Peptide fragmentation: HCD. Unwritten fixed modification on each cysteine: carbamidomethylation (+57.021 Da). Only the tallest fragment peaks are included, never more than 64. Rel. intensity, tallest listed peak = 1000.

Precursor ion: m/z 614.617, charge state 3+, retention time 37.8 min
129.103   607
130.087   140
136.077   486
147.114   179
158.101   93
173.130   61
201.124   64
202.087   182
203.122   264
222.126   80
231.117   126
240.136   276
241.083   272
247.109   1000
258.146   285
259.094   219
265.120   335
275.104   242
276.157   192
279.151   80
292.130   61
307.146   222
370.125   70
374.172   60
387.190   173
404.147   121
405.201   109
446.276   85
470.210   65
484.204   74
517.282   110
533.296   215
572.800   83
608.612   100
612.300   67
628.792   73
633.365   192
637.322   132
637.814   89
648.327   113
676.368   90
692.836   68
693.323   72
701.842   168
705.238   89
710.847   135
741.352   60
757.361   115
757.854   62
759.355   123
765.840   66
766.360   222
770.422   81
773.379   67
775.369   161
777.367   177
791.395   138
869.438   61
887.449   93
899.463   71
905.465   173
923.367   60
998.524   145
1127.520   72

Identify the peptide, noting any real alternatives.
#1 EYEEEEKKEDKEEK (prob. 99%)

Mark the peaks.
129.103 -> y1-H2O, 136.077 -> Imm-Y, 265.120 -> a2, 258.146 -> y2-H2O, 241.083 -> internal EE-H2O, 275.104 -> b2-H2O, 766.360 -> y12-H2O 2+, 259.094 -> internal EE, 533.296 -> y4, 276.157 -> y2, 147.114 -> y1, 777.367 -> y6, 387.190 -> y3-H2O, 905.465 -> y7, 701.842 -> y11-H2O 2+, 775.369 -> y12 2+, 130.087 -> y1-NH3, 710.847 -> y11 2+, 637.322 -> y10-H2O 2+, 759.355 -> y6-H2O, 404.147 -> b3-H2O, 648.327 -> y5, 517.282 -> y8 2+, 405.201 -> y3, 608.612 -> p-H2O 3+, 887.449 -> y7-H2O, 637.814 -> y10-NH3 2+, 572.800 -> y9-H2O 2+

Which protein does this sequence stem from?
Protein flightless-1 homolog (FLII, Q13045), residues 945 to 958.

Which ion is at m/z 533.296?
For m/z 533.296, the assignment is y4: the last 4 residues (KEEK), charge 1+.

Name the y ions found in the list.
y1, y2, y3, y4, y5, y6, y7, y8, y11 and y12.